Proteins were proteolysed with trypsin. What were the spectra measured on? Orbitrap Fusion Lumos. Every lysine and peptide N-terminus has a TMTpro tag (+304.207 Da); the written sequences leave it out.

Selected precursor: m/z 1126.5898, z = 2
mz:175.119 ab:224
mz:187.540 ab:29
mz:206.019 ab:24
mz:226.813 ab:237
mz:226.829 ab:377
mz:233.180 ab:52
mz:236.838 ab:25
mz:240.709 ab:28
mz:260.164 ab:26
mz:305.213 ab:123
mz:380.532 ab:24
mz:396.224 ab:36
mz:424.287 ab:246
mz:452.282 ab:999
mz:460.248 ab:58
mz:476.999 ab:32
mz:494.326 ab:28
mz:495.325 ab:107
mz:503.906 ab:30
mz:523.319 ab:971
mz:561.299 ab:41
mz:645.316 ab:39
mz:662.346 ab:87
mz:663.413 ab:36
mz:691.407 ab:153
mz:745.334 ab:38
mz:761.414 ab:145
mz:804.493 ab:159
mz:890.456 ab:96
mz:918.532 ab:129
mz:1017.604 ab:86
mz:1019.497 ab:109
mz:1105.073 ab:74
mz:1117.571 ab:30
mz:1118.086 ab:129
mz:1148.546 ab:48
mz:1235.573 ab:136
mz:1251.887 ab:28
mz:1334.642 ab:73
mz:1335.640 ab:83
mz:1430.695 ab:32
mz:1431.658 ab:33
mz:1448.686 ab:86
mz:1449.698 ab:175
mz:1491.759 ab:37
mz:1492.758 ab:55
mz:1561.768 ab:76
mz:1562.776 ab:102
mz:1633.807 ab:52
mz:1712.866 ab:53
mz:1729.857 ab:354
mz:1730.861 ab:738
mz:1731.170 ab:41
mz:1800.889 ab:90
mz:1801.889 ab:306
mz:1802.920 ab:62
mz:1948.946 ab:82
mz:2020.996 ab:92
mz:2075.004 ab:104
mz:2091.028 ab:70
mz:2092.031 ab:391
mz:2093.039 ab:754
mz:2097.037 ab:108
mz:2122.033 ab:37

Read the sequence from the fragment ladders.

A precursor at m/z 1126.5898 with charge 2+ means a neutral mass of 2251.165 Da.

The y series goes from the C-terminus, and its starting value is water plus a proton (19.018):
y1 175.119: +156.101 = R
y? 460.248: +285.129 = a gap that could be E + R, or V + W
y? 561.299: +101.051 = T
y? 662.346: +101.047 = T
y? 761.414: +99.068 = V
y? 890.456: +129.042 = E
y? 1019.497: +129.041 = E
y? 1148.546: +129.049 = E
y? 1235.573: +87.027 = S
y? 1334.642: +99.069 = V
y? 1448.686: +114.044 = N
y? 1561.768: +113.082 = L/I
y? 1729.857: +168.089 = a gap that could be A + P
y? 1800.889: +71.032 = A
Going from the last y ion to the whole peptide (MH+): 451.28 = F with the terminal +304.21

b fragments, read from the N-terminus, starting with one proton (1.007):
b1 452.282: +451.275 = F with the terminal +304.21
b2 523.319: +71.037 = A
b4 691.407: +168.088 = a gap that could be A + P
b5 804.493: +113.086 = L/I
b6 918.532: +114.039 = N
b7 1017.604: +99.072 = V
b? 1491.759: +474.155 = a stretch of undetermined residues

Together the steps give FA[168.088]LNVSEEEVTT[285.129]R, with each open stretch written as its mass. L is written for L/I.

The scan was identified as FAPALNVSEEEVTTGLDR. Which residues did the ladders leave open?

PA accounts for the 168.088 gap (calc. 168.090).
GLD accounts for the 285.129 gap (calc. 285.132).
Its calculated mass is 2251.166 Da, and the precursor gives 2251.165.

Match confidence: 99%
Marked peaks: y1 175.119 | tag ion 305.213 | int PALN 396.224 | a1 424.287 | b1 452.282 | y4 460.248 | a2 495.325 | b2 523.319 | y5 561.299 | y6-17 645.316 | y6 662.346 | a4 663.413 | b4 691.407 | y7 761.414 | b5 804.493 | y8 890.456 | b6 918.532 | b7 1017.604 | y9 1019.497 | y10 1148.546 | y11 1235.573 | y12 1334.642 | y12+i 1335.640 | y13-17 1431.658 | y13 1448.686 | b11 1491.759 | b11+i 1492.758 | y14 1561.768 | y14+i 1562.776 | y16 1729.857 | y17 1800.889